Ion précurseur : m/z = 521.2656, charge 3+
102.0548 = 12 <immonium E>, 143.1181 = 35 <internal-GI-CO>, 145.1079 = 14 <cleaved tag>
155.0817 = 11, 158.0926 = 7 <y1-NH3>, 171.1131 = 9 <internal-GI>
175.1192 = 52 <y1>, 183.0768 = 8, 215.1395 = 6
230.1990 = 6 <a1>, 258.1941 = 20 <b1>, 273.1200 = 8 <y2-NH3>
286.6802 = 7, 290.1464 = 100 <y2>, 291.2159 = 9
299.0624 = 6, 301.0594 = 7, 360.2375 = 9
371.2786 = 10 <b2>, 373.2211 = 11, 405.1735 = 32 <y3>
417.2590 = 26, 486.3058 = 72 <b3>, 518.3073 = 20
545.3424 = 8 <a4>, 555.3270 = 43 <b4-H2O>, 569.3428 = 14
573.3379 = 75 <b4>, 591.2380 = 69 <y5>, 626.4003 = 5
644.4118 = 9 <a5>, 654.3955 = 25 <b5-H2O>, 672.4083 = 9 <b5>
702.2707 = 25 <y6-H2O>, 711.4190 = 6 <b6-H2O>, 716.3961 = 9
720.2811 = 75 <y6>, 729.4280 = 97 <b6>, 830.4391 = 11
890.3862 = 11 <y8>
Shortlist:
#1 [iTRAQ4plex]-ILDSVGIEADDDR, probability 99%
Modifications: an iTRAQ 4-plex tag on the N-terminus
Molecular formula: C62[13C]3H108N17[15N]O26
Matched intensity: 84%
Cleavages seen: 11 of 12
Protein: Large ribosomal subunit protein P2 (RPLP2, P05387)
Protein positions: 26-38
Taxon: Homo sapiens
Observed mass: 1560.775 Da
Stretches of unproven order: A9-D10

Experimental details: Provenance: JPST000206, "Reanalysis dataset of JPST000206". Organism: Homo sapiens. Cleavage enzyme: trypsin. What were the spectra measured on? LTQ Orbitrap Velos.